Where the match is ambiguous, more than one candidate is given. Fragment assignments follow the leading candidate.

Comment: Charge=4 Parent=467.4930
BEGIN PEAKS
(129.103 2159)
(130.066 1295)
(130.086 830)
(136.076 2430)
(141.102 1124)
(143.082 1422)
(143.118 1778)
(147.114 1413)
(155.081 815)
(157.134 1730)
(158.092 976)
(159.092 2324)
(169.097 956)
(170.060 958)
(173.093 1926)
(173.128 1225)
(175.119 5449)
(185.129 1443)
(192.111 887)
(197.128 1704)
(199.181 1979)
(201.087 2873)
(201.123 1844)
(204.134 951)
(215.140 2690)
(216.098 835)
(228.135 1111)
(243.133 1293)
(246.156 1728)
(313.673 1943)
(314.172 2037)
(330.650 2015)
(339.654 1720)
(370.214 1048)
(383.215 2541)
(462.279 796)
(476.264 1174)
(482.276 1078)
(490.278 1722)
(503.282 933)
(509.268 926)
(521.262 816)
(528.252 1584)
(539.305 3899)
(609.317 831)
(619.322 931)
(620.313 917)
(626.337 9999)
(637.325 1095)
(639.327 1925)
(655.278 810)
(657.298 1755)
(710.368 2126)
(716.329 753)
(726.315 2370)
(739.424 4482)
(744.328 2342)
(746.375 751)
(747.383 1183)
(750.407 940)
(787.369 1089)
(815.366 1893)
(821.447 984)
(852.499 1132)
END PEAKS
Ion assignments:
y1+ 175.119
y2+ 246.156
y3+ 383.215
y3++ 192.111
y5+ 539.305
y6+ 626.337
y6++ 313.673
y7+ 739.424
y7++ 370.214
y8+ 852.499
b2+ 143.082
b6+ 528.252
b7+ 657.298
b8+ 744.328
b9+ 815.366
y1-NH3+ 158.092
y6-NH3+ 609.317
b8-H2O+ 726.315
a8+ 716.329
a9+ 787.369
internal AE-CO 173.093
internal LS-CO 173.128
internal AE 201.087
internal LS 201.123
internal EL-CO 215.140
internal EL 243.133
internal AEL 314.172
Best match: AAGRGDESAAELLSGVHAR
How sure: 99%
Formula: C76H127N27O28; Theoretical neutral mass: 1865.9344 Da; Precursor error: +4.5 ppm; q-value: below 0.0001; Order not shown by the fragments: G3-D6, A10-E11, G15-V16

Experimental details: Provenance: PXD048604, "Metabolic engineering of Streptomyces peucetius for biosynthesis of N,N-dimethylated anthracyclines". Sample origin: Streptomyces peucetius subsp. caesius. Proteolysis: trypsin. Spectra were recorded on Q Exactive HF using HCD fragmentation.